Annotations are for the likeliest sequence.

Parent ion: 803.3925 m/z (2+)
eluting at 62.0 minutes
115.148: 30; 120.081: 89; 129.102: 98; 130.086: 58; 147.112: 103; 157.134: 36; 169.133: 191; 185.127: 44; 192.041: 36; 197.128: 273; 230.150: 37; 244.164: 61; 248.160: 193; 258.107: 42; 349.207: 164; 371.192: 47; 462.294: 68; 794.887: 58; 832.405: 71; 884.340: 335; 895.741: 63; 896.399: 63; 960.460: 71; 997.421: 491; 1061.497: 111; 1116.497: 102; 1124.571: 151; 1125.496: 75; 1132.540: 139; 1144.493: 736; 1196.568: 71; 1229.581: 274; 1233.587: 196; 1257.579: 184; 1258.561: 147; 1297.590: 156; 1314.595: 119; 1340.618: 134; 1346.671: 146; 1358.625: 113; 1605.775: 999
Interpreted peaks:
ion	m/z
imm F	120.08
y1-H2O	129.10
y1-NH3	130.09
y1	147.11
y2-H2O	230.15
y2	248.16
y3	349.21
y4	462.29
precursor-NH3++	794.89
b8	884.34
b9	997.42
a10	1116.50
b10	1144.49
a11	1229.58
b11	1257.58
b12-H2O	1340.62
b12	1358.63
precursor	1605.78
Best hit: DN(-nh3)GVDREDLFITTK (35%)

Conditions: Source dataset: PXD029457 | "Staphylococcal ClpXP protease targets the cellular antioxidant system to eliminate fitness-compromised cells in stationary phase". Origin (species): Staphylococcus aureus. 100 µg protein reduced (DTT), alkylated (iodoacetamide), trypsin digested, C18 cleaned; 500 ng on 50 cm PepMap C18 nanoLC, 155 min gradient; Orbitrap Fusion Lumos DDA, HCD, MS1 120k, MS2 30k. The enzyme used for digestion was trypsin. The instrument used was Orbitrap Fusion Lumos.